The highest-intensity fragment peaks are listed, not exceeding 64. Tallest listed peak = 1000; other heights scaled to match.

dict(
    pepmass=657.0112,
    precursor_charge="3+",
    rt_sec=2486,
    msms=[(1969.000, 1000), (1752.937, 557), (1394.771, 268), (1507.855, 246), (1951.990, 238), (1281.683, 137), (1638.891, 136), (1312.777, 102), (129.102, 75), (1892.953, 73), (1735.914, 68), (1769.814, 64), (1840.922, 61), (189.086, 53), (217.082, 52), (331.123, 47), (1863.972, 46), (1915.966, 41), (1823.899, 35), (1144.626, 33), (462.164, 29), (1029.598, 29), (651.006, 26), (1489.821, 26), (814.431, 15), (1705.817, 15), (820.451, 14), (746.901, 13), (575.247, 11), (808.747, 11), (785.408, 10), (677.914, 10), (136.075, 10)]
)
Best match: SENMIIHDVLQREKEK
Estimated confidence: 0.90
Modifications: none; Chemical formula: C83H141N25O28S; Monoisotopic mass: 1968.0099 Da; Error: +1.0 ppm; Share of listed intensity explained: 79%; Measured neutral mass: 1968.012 Da; Order not shown by the fragments: S1-E2, V9-K16
Fragment ions:
y1-H2O 129.102
a2 189.086
b2 217.082
b3 331.123
b4 462.164
b5 575.247
prec-H2O+++ 651.006
y8 1029.598
y9 1144.626
y10 1281.683
y11 1394.771
y12 1507.855
y13 1638.891
y14-NH3 1735.914
y14 1752.937
y15-H2O 1863.972
prec 1969.000

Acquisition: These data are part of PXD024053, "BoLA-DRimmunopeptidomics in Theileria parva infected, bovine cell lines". This sample is of Bos taurus origin. Note that the peptides were measured with no protease digestion.